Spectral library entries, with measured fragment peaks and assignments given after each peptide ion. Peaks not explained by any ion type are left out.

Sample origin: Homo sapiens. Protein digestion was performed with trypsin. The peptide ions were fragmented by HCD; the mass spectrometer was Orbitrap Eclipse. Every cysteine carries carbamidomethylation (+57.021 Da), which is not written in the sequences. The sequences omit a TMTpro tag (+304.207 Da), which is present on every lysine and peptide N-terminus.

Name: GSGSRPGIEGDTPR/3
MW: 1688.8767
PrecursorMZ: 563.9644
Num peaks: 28
155.081 37 internal PG
158.092 51 y1-NH3
175.118 261 y1
255.144 237 y2-NH3
272.171 173 y2
305.213 37 tag ion
355.208 42 y3-H2O
356.191 38 y3-NH3
362.234 35 b1
373.218 785 y3
375.214 263 b5^2
471.237 80 y9^2
506.288 72 b3
508.792 53 b8^2
545.266 210 y5
549.289 204 y10^2
557.961 183 prec-H2O^3
573.313 92 b9^2
593.319 52 b4
659.337 999 b11^2
674.308 151 y6
700.856 47 b12-H2O^2
709.861 151 b12^2
732.393 152 b5-NH3
787.392 44 y7
844.413 102 y8
886.466 77 b7-NH3
941.465 522 y9
Conf.: high, 99%

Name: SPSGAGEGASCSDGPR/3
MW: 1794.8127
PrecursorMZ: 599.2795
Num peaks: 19
175.119 143 y1
187.071 428 internal GE
244.092 174 internal GEG
255.145 141 y2-NH3
272.172 136 y2
312.167 107 y3-NH3
329.193 999 y3
392.246 801 b1
531.253 245 y5
576.331 159 b3
633.353 858 b4
676.394 151 a5
691.282 224 y6
704.390 407 b5
761.411 428 b6
778.314 609 y7
849.351 246 y8
906.373 630 y9
1092.434 192 y11
Conf.: high, 99%